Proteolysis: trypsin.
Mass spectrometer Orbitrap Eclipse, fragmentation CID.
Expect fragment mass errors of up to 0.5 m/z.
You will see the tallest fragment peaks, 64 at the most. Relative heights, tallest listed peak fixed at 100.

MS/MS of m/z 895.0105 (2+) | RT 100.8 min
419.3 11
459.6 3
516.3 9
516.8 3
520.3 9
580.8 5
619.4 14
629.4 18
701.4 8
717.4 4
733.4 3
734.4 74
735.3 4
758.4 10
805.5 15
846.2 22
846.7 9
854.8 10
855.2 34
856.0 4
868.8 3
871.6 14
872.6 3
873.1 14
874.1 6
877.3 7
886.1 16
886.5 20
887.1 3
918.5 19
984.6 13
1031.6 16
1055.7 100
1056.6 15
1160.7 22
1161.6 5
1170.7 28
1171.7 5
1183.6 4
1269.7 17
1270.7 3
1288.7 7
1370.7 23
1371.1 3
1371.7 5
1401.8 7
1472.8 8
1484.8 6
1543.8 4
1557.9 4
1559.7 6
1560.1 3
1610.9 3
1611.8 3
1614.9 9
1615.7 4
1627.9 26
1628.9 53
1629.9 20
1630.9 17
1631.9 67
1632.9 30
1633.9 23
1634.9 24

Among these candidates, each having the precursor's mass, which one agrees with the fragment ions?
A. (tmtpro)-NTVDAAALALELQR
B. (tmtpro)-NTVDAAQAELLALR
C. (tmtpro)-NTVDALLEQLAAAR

Answer: C

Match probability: 99%
Annotated peaks: 419.3 = b1+, 520.3 = b2+, 619.4 = b3+, 629.4 = y6+, 717.4 = b4-NH3+, 734.4 = b4+, 735.3 = b4+ isotope, 758.4 = y7+, 805.5 = b5+, 871.6 = y8+, 872.6 = y8+ isotope, 886.1 = prec-H2O++, 918.5 = b6+, 984.6 = y9+, 1031.6 = b7+, 1055.7 = y10+, 1056.6 = y10+ isotope, 1160.7 = b8+, 1161.6 = b8+ isotope, 1170.7 = y11+, 1171.7 = y11+ isotope, 1269.7 = y12+, 1288.7 = b9+, 1370.7 = y13+, 1401.8 = b10+, 1472.8 = b11+, 1543.8 = b12+, 1614.9 = b13+, 1615.7 = b13+ isotope